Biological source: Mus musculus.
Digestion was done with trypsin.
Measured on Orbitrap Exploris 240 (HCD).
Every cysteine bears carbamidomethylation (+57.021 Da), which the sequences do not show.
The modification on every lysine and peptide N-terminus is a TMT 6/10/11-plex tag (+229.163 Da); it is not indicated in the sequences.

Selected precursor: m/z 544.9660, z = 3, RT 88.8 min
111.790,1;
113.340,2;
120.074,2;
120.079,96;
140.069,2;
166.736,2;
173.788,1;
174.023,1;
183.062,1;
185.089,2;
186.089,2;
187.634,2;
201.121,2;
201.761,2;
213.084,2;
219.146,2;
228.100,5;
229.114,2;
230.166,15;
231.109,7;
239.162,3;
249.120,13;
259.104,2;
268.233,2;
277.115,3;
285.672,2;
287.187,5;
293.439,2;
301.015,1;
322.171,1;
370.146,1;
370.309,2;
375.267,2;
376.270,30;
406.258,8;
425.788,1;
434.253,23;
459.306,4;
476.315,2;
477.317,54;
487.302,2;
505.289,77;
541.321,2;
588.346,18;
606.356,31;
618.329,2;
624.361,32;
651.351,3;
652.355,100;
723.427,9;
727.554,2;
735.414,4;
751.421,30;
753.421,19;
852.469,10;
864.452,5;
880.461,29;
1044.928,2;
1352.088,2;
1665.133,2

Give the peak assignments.
immonium F = 120.079 | internal-VE-CO = 201.121 | internal-VE = 229.114 | tag ion = 230.166 | y2++ = 239.162 | internal-EF-CO = 249.120 | internal-EF-H2O = 259.104 | internal-EF = 277.115 | b1+ = 287.187 | y1+ = 376.270 | a2+ = 406.258 | b2+ = 434.253 | y2-H2O+ = 459.306 | y2+ = 477.317 | b3+ = 505.289 | y3-H2O+ = 588.346 | y3+ = 606.356 | a4+ = 624.361 | b4+ = 652.355 | a5+ = 723.427 | y4-H2O+ = 735.414 | b5+ = 751.421 | y4+ = 753.421 | a6+ = 852.469 | y5-H2O+ = 864.452 | b6+ = 880.461

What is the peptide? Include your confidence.
GFAFVEFETK
Confidence in the match: secure

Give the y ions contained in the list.
y1, y2, y3 and y4.

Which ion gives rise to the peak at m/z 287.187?
m/z 287.187 is assigned as b1+, that is, the first residue (G), charge 1+.